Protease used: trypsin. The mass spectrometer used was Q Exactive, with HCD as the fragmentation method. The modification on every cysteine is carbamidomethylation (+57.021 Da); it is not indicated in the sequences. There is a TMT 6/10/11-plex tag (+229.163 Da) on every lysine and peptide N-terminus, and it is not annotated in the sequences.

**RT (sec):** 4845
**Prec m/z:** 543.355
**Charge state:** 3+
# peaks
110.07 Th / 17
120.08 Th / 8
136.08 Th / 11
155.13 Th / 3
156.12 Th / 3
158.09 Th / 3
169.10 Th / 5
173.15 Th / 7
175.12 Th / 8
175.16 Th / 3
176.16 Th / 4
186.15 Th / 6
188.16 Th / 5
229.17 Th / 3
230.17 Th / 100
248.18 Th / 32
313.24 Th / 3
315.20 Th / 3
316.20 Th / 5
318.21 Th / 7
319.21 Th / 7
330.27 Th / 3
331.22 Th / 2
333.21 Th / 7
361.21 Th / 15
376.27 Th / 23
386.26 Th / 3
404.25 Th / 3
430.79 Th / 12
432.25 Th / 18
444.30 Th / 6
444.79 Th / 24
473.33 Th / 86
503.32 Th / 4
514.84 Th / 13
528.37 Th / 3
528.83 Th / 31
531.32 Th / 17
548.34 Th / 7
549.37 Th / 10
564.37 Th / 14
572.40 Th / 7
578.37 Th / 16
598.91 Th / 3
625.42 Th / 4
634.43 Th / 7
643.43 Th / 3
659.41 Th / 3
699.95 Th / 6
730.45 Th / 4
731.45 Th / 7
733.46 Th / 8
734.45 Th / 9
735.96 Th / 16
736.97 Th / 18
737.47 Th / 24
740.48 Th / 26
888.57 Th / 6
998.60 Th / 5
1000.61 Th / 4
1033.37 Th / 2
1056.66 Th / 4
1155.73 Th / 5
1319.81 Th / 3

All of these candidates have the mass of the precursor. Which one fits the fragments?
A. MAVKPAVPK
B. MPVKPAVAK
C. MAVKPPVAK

A: MAVKPAVPK. Match counts for b and y ions: 17 for A, 3 for B and 11 for C.

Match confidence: 0.99
Assignments:
  169.10 int PA
  230.17 whole tag
  333.21 a1
  361.21 b1
  376.27 y1
  404.25 a2
  432.25 b2
  444.79 b4^2
  473.33 y2
  503.32 a3
  528.37 int AVK
  528.83 b6^2
  531.32 b3
  549.37 y6^2
  572.40 y3
  578.37 b7^2
  598.91 y7^2
  625.42 y4-18
  634.43 y8^2
  643.43 y4
  740.48 y5
  888.57 b4
  1056.66 b6
  1155.73 b7